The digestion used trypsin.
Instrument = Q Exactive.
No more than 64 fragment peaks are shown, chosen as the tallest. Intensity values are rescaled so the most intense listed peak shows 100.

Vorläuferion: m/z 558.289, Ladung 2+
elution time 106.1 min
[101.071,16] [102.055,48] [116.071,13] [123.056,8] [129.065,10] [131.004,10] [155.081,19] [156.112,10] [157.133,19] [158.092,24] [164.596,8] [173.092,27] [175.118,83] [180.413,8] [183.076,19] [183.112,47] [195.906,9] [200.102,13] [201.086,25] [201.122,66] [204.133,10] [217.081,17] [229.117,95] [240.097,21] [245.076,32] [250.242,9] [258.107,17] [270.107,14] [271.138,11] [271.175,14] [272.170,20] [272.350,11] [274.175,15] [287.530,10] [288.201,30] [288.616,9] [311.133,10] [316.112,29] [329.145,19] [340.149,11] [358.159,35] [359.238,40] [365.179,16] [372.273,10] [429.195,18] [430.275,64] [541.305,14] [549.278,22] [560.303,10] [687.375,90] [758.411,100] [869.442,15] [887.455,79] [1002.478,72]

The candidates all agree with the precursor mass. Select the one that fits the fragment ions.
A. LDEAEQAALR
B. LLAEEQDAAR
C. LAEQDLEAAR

Best fit: A
Matching b and y ions: 11 for A, 2 for B and 2 for C.

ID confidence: 99%
Ion assignments: 101.071 = imm(Q); 102.055 = imm(E); 158.092 = y1-NH3; 173.092 = int EA-CO; 175.118 = y1; 183.076 = int EA-H2O; 200.102 = int QA; 201.086 = int EA; 201.122 = a2; 217.081 = int DE-CO; 229.117 = b2; 240.097 = int EQ-H2O; 245.076 = int DE; 258.107 = int EQ; 271.138 = int QAA; 271.175 = y2-NH3; 288.201 = y2; 311.133 = int AEQ-H2O; 316.112 = int DEA; 329.145 = int AEQ; 340.149 = b3-H2O; 358.159 = b3; 359.238 = y3; 429.195 = b4; 430.275 = y4; 541.305 = y5-NH3; 549.278 = precursor-H2O^2; 687.375 = y6; 758.411 = y7; 869.442 = y8-H2O; 887.455 = y8; 1002.478 = y9